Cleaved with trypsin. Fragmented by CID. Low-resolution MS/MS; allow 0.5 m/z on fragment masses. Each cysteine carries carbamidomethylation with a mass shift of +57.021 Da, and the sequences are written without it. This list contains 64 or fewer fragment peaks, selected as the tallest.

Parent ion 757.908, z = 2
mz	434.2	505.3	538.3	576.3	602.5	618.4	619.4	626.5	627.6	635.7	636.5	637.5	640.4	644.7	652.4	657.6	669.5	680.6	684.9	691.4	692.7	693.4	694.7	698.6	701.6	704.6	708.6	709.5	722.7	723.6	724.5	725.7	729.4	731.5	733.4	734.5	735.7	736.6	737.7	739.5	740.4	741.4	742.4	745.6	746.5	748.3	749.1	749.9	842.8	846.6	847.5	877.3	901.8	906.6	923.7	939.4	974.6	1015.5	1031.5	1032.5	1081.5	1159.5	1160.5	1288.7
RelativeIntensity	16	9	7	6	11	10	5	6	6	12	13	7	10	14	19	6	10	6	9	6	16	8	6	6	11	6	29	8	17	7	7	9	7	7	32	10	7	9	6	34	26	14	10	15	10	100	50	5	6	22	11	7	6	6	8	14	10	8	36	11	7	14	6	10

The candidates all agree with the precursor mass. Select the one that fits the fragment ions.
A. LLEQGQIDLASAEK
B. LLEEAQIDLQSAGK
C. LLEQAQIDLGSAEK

(A)
Match counts for b and y ions: 13 for A, 4 for B and 7 for C.

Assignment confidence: near certain
Annotation:
y4 434.2
y5 505.3
y6 618.4
b6-17 652.4
b6 669.5
y13(2+) 701.6
y7 733.4
y7 iso1 734.5
y8 846.6
y8 iso1 847.5
y9 974.6
y10 1031.5
y10 iso1 1032.5
b10 1081.5
y11 1159.5
y11 iso1 1160.5
y12 1288.7